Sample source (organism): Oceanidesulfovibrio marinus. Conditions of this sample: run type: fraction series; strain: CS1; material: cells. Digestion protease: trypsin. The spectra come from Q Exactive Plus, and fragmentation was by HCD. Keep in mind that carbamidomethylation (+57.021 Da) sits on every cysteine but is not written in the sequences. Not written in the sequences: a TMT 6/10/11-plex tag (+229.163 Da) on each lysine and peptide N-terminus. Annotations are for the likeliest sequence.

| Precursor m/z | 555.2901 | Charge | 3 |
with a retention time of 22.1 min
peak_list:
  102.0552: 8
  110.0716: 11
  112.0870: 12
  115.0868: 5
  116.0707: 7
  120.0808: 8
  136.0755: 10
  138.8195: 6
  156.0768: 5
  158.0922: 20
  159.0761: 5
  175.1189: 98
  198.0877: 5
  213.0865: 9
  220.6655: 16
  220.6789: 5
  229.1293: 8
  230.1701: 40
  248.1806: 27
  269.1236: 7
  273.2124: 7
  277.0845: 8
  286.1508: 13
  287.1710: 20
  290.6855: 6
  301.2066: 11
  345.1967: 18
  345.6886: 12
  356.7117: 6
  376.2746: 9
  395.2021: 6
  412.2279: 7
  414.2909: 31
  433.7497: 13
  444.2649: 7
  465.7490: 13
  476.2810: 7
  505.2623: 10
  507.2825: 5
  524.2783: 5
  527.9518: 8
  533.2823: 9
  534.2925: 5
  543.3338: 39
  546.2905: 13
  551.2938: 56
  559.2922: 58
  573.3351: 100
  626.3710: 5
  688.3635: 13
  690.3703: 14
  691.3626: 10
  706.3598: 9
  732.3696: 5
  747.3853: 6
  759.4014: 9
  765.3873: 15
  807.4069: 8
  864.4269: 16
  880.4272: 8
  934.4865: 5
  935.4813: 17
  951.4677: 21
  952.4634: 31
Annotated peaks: 573.3351 -> y_5; 175.1189 -> y_1; 230.1701 -> intact tag; 543.3338 -> b_3; 414.2909 -> b_2; 158.0922 -> y_1-NH3; 287.1710 -> y_5²⁺; 690.3703 -> b_4; 688.3635 -> y_6; 112.0870 -> immonium R-NH3; 301.2066 -> b_1; 759.4014 -> y_7; 102.0552 -> immonium E; 476.2810 -> y_4; 273.2124 -> a_1; 747.3853 -> b_5; 626.3710 -> b_4-CH4SO
ID: AIEM[+15.9949]GGTADPTSIR (high, 99%)
PTMs: oxidation on M4
Formula: C66[13C]4H119N18[15N]O25S
Error: +2.1 ppm
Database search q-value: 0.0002
Precursor neutral mass: 1662.848 Da
Stretches of unproven order: G6-T7, T11-I13
Likely also present: DVDFTGAR/2 at m/z 555.29, with 444.2649 -> b_2; 551.2938 -> y_5; 559.2922 -> b_3; 706.3598 -> b_4; 765.3873 -> y_7; 807.4069 -> b_5; 864.4269 -> b_6